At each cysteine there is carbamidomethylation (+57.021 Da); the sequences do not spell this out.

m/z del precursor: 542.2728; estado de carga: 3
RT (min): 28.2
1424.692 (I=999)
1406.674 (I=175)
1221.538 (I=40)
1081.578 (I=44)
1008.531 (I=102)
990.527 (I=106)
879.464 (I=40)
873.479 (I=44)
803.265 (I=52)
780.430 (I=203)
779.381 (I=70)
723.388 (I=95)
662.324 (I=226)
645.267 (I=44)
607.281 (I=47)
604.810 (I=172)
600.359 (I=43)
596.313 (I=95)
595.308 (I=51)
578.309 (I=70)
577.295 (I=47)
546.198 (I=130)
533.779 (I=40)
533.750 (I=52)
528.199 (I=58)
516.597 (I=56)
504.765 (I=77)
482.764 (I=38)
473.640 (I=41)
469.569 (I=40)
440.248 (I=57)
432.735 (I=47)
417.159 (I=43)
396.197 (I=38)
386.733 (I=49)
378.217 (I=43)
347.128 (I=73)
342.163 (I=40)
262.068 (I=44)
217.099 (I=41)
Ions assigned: TDEA internal at 417.159; y8^2 at 440.248; y9^2 at 504.765; y5-18 at 577.295; y5 at 595.308; y11^2 at 604.810; y12^2 at 662.324; y7 at 780.430; y9-18 at 990.527; y9 at 1008.531; y13-18 at 1406.674; y13 at 1424.692
Sequence: SITDEAEVGKIYDGK
Assignment confidence: almost certain, 99%
Formula: C70H113N17O27 | Monoisotopic mass: 1623.7992 Da | Mass error: -1.6 ppm | Explained intensity: 60% | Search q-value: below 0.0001 | Protein match: Polyribonucleotide nucleotidyltransferase (pnp, B8GWZ0) | Order taken from the database: S1-I2, E5-A6, G9-K10, I11-K15

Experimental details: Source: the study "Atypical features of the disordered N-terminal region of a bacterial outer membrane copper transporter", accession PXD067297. organism=Caulobacter vibrioides NA1000. Proteins were cut into peptides with trypsin. The spectra were recorded on timsTOF Pro.